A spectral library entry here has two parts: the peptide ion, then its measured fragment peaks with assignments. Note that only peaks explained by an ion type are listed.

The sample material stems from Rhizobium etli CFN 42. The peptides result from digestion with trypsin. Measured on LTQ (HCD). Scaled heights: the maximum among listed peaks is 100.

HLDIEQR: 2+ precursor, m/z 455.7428
mz:110.072 int:78 "imm(H)"
mz:158.093 int:4 "y1-NH3"
mz:175.120 int:23 "y1"
mz:223.157 int:53 "a2"
mz:251.152 int:41 "b2"
mz:286.153 int:5 "y2-NH3"
mz:303.179 int:28 "y2"
mz:348.169 int:6 "b3-H2O"
mz:366.179 int:8 "b3"
mz:432.220 int:4 "y3"
mz:446.737 int:4 "p-H2O(2+)"
mz:479.264 int:5 "b4"
mz:545.307 int:33 "y4"
mz:608.308 int:7 "b5"
mz:643.308 int:4 "y5-NH3"
mz:660.335 int:100 "y5"
mz:773.419 int:79 "y6"
Certainty: 99%